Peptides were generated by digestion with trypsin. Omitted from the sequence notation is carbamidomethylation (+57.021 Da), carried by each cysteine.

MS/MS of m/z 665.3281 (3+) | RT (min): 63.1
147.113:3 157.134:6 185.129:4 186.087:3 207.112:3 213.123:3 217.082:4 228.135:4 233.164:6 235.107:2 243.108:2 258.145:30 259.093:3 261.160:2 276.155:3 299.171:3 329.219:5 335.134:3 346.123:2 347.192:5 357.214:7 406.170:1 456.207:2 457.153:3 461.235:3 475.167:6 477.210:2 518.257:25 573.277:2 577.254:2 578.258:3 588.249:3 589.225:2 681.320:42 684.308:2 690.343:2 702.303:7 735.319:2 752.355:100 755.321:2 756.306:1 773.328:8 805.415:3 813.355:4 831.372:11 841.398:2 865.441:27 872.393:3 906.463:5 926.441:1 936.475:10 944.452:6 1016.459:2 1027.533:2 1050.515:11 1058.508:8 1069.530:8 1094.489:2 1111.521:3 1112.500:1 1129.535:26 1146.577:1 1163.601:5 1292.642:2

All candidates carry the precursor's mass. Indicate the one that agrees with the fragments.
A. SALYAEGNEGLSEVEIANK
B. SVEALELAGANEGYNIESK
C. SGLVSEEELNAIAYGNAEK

Answer: C
For the b and y ions, the match counts are 2 for A, 1 for B and 18 for C.

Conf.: 0.99
Fragment matches:
752.355	y7+
681.320	y6+
258.145	b3+
865.441	y8+
1129.535	b11+
518.257	y5+
831.372	b8+
1050.515	y10+
936.475	y9+
1058.508	b10+
357.214	b4+
475.167	int. SEEE
944.452	b9+
157.134	int. AI-CO
329.219	a4+
1163.601	y11+
347.192	y3+
813.355	b8-H2O+
217.082	int. SE
185.129	int. AI
228.135	int. LN
461.235	y4+
1111.521	b11-H2O+
276.155	y2+
186.087	int. NA
147.113	y1+
259.093	int. EE
207.112	int. AY-CO
335.134	int. YGN
299.171	int. LNA
346.123	int. SEE
1292.642	y12+
235.107	int. AY
243.108	int. GNA
1112.500	b11-NH3+
406.170	int. AYGN
1146.577	y11-NH3+
926.441	b9-H2O+